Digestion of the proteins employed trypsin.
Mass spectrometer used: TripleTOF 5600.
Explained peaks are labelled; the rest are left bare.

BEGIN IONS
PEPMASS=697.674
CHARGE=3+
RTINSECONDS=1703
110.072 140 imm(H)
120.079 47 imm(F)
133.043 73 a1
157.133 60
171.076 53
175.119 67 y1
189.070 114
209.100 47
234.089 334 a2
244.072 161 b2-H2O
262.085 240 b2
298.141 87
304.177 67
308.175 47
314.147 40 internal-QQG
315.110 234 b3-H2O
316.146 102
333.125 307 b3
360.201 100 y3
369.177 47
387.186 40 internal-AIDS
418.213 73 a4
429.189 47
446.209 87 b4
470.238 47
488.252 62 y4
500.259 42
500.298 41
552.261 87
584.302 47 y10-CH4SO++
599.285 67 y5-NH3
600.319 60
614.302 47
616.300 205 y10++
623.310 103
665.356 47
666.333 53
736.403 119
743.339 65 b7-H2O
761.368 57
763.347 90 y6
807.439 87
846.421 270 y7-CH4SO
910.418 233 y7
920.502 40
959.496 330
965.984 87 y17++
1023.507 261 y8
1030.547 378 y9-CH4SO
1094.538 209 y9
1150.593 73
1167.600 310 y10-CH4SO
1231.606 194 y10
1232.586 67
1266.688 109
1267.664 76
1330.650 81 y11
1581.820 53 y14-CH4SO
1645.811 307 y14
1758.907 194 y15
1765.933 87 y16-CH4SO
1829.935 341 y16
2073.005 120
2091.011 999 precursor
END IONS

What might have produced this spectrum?
#1 C(cam)TAIDSIVHAIFM(ox)QQGQR, probability 0.99

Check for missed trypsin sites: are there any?
No site was missed.

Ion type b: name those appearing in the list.
b2, b3 and b4.